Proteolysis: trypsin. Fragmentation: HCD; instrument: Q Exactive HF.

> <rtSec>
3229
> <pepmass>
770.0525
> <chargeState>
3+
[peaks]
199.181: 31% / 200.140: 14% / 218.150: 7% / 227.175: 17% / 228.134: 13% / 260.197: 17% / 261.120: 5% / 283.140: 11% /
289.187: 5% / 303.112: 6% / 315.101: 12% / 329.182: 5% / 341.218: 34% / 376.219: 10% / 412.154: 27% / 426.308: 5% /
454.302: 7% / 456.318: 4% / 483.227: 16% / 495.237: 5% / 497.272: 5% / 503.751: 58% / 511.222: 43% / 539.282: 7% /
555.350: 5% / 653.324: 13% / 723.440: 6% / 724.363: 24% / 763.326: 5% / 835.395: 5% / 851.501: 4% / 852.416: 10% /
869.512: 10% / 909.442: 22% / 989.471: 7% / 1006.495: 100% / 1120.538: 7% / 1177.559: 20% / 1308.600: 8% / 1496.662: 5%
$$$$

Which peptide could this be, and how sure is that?
IINITSVAGMMGNPGQANYSAAK
Chance of being right: 99%

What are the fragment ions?
218.150 y2, 289.187 y3, 376.219 y4, 539.282 y5, 653.324 y6, 724.363 y7, 852.416 y8, 909.442 y9, 1006.495 y10, 503.751 y10²⁺, 1120.538 y11, 1177.559 y12, 1308.600 y13, 1496.662 y15, 227.175 b2, 341.218 b3, 454.302 b4, 555.350 b5, 869.512 b9, 200.140 y2-H2O, 835.395 y8-NH3, 989.471 y10-NH3, 495.237 y10-NH3²⁺, 723.440 b7-H2O, 851.501 b9-H2O, 199.181 a2, 426.308 a4, 228.134 int(IN), 283.140 int(PGQ), 303.112 int(MGN), 329.182 int(NIT)

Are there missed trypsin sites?
There are none.

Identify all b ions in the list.
b2, b3, b4, b5 and b9.